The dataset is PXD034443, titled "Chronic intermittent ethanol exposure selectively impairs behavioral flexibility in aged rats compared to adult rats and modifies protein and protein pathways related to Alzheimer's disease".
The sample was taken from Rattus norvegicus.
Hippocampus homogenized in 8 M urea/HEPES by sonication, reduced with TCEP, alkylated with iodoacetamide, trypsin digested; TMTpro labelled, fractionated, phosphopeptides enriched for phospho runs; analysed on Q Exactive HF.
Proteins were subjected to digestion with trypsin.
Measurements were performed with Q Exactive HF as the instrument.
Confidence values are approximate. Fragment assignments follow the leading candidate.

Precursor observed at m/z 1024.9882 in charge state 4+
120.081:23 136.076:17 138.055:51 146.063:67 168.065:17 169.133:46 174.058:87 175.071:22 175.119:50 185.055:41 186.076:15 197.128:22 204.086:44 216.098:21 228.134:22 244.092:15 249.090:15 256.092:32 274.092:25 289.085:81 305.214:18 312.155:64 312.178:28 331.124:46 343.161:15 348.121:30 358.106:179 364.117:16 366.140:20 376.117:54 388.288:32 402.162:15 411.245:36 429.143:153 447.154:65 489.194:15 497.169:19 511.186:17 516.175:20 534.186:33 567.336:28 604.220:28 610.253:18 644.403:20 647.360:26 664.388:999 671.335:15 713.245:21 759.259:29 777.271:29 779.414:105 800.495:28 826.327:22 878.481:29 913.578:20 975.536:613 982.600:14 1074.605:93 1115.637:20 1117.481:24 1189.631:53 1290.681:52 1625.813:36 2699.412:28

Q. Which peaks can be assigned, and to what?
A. 664.388: y6 | 975.536: y9 | 358.106: b3-H2O | 429.143: b4-H2O | 779.414: y7 | 1074.605: y10 | 174.058: b1 | 289.085: b2 | 146.063: a1 | 447.154: b4 | 312.155: DVP internal | 376.117: b3 | 1189.631: y11 | 1290.681: y12 | 175.119: y1 | 331.124: SQD internal | 169.133: VP-CO internal | 411.245: y3 | 534.186: b5 | 348.121: a3 | 759.259: b7-H2O | 878.481: y8 | 777.271: b7 | 2699.412: y22 | 567.336: y5 | 800.495: PNK(+304.21)GV internal | 312.178: y2 | 647.360: y6-NH3 | 1117.481: b10 | 120.081: immonium F | 197.128: VP internal | 228.134: IN internal | 216.098: SQ internal | 644.403: PNK(+304.21) internal | 516.175: b5-H2O | 913.578: PNK(+304.21)GVL internal | 497.169: SDFM(+15.99) internal | 305.214: whole tag | 511.186: DFM(+15.99)T internal | 364.117: M(+15.99)TD internal | 343.161: DIN internal | 249.090: M(+15.99)T internal | 402.162: ASQD internal | 244.092: QD internal

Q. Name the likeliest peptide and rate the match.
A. (+42.01)-MDSASQDINLNS(+79.97)PNK(+304.21)GVLSDFM(+15.99)TDVPVDPGVVHR [90%]; (+42.01)-MDSASQDINLNSPNK(+304.21)GVLS(+79.97)DFM(+15.99)TDVPVDPGVVHR [10%]

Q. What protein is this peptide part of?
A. Tumor protein D54 (Tpd52l2, Q6PCT3), residues 1 to 34.

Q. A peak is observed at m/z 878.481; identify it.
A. The peak at m/z 878.481 comes from y8, that is, the last 8 residues (VDPGVVHR), charge 1+.

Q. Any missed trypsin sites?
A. 1, C-terminal to K15.

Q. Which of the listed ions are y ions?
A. y1, y2, y3, y5, y6, y7, y8, y9, y10, y11, y12 and y22.